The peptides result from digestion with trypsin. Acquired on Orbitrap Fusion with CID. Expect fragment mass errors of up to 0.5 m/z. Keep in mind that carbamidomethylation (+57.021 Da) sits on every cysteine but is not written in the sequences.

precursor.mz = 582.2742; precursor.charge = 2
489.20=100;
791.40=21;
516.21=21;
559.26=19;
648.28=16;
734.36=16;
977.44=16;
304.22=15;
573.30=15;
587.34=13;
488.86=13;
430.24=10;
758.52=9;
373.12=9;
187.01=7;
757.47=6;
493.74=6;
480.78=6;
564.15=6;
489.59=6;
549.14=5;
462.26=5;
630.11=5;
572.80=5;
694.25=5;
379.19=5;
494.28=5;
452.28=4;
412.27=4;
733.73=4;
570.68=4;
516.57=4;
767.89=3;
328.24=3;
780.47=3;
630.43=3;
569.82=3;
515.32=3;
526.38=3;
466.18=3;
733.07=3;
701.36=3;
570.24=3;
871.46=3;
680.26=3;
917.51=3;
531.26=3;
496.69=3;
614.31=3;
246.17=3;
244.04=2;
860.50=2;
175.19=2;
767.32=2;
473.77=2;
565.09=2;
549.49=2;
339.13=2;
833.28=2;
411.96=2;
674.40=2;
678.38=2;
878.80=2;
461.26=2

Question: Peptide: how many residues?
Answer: A total of 10 residues.

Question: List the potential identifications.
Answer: SVWGFAPDER
Confidence in the match: 0.99
Other contenders: none

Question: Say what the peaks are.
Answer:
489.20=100 y8(2+);
791.40=21 y7;
516.21=21 y4;
559.26=19 b5-18;
648.28=16 b6;
734.36=16 y6;
977.44=16 y8;
304.22=15 y2;
573.30=15 prec-18(2+);
587.34=13 y5;
488.86=13 ?;
430.24=10 b4;
758.52=9 ?;
373.12=9 b3;
187.01=7 b2;
757.47=6 ?;
493.74=6 ?;
480.78=6 ?;
564.15=6 ?;
489.59=6 ?;
549.14=5 ?;
462.26=5 ?;
630.11=5 ?;
572.80=5 ?;
694.25=5 ?;
379.19=5 ?;
494.28=5 ?;
452.28=4 ?;
412.27=4 b4-18;
733.73=4 ?;
570.68=4 ?;
516.57=4 ?;
767.89=3 ?;
328.24=3 ?;
780.47=3 ?;
630.43=3 ?;
569.82=3 ?;
515.32=3 ?;
526.38=3 ?;
466.18=3 ?;
733.07=3 ?;
701.36=3 ?;
570.24=3 y5-17;
871.46=3 ?;
680.26=3 ?;
917.51=3 ?;
531.26=3 ?;
496.69=3 ?;
614.31=3 ?;
246.17=3 ?;
244.04=2 ?;
860.50=2 b8;
175.19=2 y1;
767.32=2 ?;
473.77=2 ?;
565.09=2 ?;
549.49=2 ?;
339.13=2 ?;
833.28=2 ?;
411.96=2 ?;
674.40=2 ?;
678.38=2 ?;
878.80=2 ?;
461.26=2 ?

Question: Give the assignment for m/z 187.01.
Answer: The peak at m/z 187.01 comes from b2, that is, the first 2 residues (SV), charge 1+.

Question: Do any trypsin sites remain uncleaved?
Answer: Count: 0.